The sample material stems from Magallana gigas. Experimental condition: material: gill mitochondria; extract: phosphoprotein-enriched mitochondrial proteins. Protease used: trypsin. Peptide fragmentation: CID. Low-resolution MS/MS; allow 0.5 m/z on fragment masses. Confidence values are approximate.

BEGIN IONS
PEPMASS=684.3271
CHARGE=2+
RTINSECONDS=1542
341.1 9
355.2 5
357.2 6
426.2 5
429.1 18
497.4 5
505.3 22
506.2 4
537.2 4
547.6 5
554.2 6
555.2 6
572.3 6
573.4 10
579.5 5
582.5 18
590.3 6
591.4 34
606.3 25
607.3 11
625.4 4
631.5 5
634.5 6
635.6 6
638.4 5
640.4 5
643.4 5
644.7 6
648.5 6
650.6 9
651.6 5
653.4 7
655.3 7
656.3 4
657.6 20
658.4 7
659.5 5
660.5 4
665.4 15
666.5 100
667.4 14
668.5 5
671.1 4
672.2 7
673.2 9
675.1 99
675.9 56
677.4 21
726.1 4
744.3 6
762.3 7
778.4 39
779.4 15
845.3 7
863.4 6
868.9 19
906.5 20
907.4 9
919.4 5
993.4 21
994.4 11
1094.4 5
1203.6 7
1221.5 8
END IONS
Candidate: GESTSQTATC[Propionamide]LAK
P(correct): 70%
Also possible: none
Precursor neutral mass: 1366.640 Da
What each peak is:
505.3: y4
606.3: y5
677.4: y6
778.4: y7
906.5: y8
993.4: y9
497.4: y9++
591.4: y11++
590.3: b6
762.3: b8
863.4: b9
1221.5: b12
582.5: y11-H2O++
357.2: b4-H2O
572.3: b6-H2O
673.2: b7-H2O
744.3: b8-H2O
845.3: b9-H2O
1203.6: b12-H2O
675.1: precursor-H2O++
506.2: y4 13C
607.3: y5 13C
779.4: y7 13C
907.4: y8 13C
994.4: y9 13C